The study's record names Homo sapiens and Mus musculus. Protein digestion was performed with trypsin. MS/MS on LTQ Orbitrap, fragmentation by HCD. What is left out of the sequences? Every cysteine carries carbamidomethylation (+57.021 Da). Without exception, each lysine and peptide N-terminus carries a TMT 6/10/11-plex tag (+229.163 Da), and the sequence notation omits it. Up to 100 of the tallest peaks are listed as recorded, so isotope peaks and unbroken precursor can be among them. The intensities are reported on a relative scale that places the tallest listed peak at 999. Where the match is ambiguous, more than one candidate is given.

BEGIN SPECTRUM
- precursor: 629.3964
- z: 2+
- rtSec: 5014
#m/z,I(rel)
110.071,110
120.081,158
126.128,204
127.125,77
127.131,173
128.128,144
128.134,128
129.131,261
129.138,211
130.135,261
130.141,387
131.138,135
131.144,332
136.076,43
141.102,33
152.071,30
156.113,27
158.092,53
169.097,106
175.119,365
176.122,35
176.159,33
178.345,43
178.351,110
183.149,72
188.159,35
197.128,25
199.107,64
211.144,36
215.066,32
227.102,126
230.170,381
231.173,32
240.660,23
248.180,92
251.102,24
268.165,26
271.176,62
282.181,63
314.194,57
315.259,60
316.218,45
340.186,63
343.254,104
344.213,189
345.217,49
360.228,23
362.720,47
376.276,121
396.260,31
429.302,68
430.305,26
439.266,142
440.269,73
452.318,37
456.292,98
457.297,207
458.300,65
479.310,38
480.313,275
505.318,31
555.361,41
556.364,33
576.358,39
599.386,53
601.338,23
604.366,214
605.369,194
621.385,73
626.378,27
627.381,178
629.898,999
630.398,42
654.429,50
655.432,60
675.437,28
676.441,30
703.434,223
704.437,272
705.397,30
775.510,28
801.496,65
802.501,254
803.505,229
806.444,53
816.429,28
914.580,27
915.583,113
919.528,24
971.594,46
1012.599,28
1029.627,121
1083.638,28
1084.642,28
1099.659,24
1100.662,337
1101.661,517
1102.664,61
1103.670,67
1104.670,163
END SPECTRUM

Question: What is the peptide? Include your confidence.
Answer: {"NLFVVPALR": 0.99}

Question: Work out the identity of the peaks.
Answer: y1 at 175.119, y4 at 456.292, y5 at 555.361, y6 at 654.429, y7 at 801.496, y8 at 914.580, b1 at 344.213, b2 at 457.297, b3 at 604.366, b4 at 703.434, b5 at 802.501, y1-NH3 at 158.092, y2-NH3 at 271.176, y4-NH3 at 439.266, a1 at 316.218, a2 at 429.302, a4 at 675.437, internal VPA at 268.165, internal PAL at 282.181, internal LFV at 360.228, F immonium at 120.081, intact tag at 230.170, reporter ion at 126.128, reporter ion at 127.125, reporter ion at 127.131, reporter ion at 128.128, reporter ion at 128.134, reporter ion at 129.131, reporter ion at 129.138, reporter ion at 130.135, reporter ion at 130.141, reporter ion at 131.138, reporter ion at 131.144, y1 13C at 176.122, intact tag 13C at 231.173, b1 13C at 345.217, a2 13C at 430.305, y4-NH3 13C at 440.269, b2 13C at 458.300, b5 13C at 803.505

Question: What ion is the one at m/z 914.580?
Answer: It is y8 at m/z 914.580: the last 8 residues (LFVVPALR), charge 1+.

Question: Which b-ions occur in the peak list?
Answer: b1, b2, b3, b4 and b5.